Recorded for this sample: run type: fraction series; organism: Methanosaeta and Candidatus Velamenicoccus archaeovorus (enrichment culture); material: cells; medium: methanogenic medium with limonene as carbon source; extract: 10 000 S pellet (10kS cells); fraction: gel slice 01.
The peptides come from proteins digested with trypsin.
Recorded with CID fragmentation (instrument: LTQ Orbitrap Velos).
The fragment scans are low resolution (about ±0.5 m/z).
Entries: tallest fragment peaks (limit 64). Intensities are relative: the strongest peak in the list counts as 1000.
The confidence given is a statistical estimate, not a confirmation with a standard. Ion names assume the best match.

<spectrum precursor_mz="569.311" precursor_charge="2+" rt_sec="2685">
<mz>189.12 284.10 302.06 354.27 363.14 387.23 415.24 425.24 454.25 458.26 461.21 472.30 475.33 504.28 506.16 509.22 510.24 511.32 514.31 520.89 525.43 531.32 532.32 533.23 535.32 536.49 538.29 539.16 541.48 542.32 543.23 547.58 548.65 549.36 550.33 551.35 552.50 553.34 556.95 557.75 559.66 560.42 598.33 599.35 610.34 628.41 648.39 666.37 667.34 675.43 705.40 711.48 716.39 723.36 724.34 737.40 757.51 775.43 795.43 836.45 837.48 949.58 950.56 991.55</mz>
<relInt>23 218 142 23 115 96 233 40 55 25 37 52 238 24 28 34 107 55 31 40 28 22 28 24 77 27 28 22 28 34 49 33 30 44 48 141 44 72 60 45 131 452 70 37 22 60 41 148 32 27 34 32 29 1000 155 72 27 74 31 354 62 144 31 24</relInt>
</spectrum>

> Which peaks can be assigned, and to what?
b2 (189.12), b3-H2O or y5++ (284.10), b3 (302.06), y3 (363.14), a4 (387.23), b4 (415.24), b5-H2O (454.25), b5 (472.30), y9++ (475.33), y4 (510.24), y5-NH3 (550.33), b6-H2O (553.34), prec-H2O++ (560.42), b7-H2O (610.34), b7 (628.41), y6-H2O (648.39), y6 (666.37), y6 M+1 (667.34), y7-H2O (705.40), y7 (723.36), y7 M+1 (724.34), b8-H2O (757.51), b8 (775.43), y8 (836.45), y8 M+1 (837.48), y9 (949.58), y9 M+1 (950.56), b10 (991.55)

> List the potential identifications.
STLIGVGFSEK - high, 99%

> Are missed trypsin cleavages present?
No missed cleavages.

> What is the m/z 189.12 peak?
The peak at m/z 189.12 comes from b2, that is, the first 2 residues (ST), charge 1+.

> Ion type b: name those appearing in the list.
b2, b3, b4, b5, b7, b8 and b10.